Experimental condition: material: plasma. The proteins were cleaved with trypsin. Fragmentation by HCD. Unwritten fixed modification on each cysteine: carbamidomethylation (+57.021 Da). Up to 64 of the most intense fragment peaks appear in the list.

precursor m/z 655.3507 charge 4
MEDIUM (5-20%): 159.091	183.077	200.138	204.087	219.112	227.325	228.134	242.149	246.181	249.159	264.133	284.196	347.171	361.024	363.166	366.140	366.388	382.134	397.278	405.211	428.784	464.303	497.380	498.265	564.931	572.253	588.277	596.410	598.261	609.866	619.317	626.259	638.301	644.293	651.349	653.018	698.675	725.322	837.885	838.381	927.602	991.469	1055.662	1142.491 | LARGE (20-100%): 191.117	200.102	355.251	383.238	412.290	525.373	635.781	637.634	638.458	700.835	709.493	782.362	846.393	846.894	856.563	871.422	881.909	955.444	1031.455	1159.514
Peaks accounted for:
246.181,y2
383.238,y3
498.265,y4
871.422,y7
1031.455,y8
1159.514,y9
644.293,y10^2+
700.835,y11^2+
782.362,y12^2+
846.393,y13^2+
881.909,y14^2+
588.277,y14^3+
955.444,y15^2+
698.675,y17^3+
200.138,b2
412.290,b4
525.373,b5
638.458,b6
709.493,b7
355.251,b7^2+
856.563,b8
428.784,b8^2+
927.602,b9
464.303,b9^2+
1055.662,b10
609.866,b11^2+
1142.491,y9-NH3
635.781,y10-NH3^2+
837.885,y13-NH3^2+
497.380,a5
191.117,int AF-CO
200.102,int AQ
219.112,int AF
242.149,int LQ
284.196,int ALV
347.171,int FAQ
363.166,int AQY
382.134,int EDH
397.278,int ALVL
405.211,int QYL
626.259,int PFEDH
725.322,int PFEDHV
838.381,y13-NH3^2+ M+1
846.894,y13^2+ M+1
ID: KALVLIAFAQYLQQCPFEDHVK (confidence 0.99)
PTMs: only the fixed ones; Calculated mass: 2617.3727 Da; Mass error: +0.4 ppm; Share of listed intensity explained: 83%; Cleavage: one end was not made by the enzyme; Stretches of unproven order: K1-A2, L3-V4, P16-E18, V21-K22